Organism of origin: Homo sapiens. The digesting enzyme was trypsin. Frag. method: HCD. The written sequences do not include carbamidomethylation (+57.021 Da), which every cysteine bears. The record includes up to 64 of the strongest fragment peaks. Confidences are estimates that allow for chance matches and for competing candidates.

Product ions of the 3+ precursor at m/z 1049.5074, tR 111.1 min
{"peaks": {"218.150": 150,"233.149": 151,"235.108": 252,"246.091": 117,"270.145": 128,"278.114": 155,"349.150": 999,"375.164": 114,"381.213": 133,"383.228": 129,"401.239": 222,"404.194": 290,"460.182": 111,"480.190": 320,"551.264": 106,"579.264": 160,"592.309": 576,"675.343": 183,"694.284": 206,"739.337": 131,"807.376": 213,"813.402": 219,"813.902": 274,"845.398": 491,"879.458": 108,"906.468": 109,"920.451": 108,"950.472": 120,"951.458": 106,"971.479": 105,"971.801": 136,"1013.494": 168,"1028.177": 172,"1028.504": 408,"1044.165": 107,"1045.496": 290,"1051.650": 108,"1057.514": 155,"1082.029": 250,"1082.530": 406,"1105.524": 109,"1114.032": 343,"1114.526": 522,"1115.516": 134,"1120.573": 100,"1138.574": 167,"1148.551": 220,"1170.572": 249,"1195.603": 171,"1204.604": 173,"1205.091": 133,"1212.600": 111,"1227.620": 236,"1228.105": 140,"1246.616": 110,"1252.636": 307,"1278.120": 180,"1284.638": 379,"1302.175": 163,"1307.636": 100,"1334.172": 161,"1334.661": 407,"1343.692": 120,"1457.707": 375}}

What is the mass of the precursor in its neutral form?
Subtract 1.00728 from the m/z and multiply the result by 3: 3145.500 Da.

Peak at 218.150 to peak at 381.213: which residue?
Here the gap is 163.063, a match for tyrosine (Y) with its residue mass of 163.063.

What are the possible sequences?
  AYNMVDIIHSVVDEREFFEIM(ox)PNYAK (prob. 0.99)

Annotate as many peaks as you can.
y2 (218.15); b2 (235.11); int. NM (246.09); int. YN (278.11); b3 (349.15); int. PNY (375.16); y3 (381.21); b4 (480.19); a5 (551.26); b5 (579.26); y5 (592.31); y6-CH4SO (675.34); b6 (694.28); y6 (739.34); b7 (807.38); y13-CH4SO++ (813.40); y13-CH4SO++ isotope (813.90); y13++ (845.40); b8 (920.45); y17-CH4SO++ (1013.49); parent-CH4SO+++ (1028.18); parent-CH4SO+++ isotope (1028.50); y17++ (1045.50); b9 (1057.51); y18-CH4SO++ (1082.03); y18-CH4SO++ isotope (1082.53); y18-NH3++ (1105.52); y18++ (1114.03); y18++ isotope (1114.53); y19-CH4SO++ (1138.57); y19++ (1170.57); b21++ (1278.12); y21++ (1284.64); y22++ (1334.17); b13 (1457.71)

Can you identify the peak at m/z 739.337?
For m/z 739.337, the assignment is y6: the last 6 residues (MPNYAK), charge 1+.

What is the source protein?
Propionyl-CoA carboxylase beta chain, mitochondrial (PCCB, P05166), residues 313 to 338.

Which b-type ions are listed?
b2, b3, b4, b5, b6, b7, b8, b9, b13 and b21.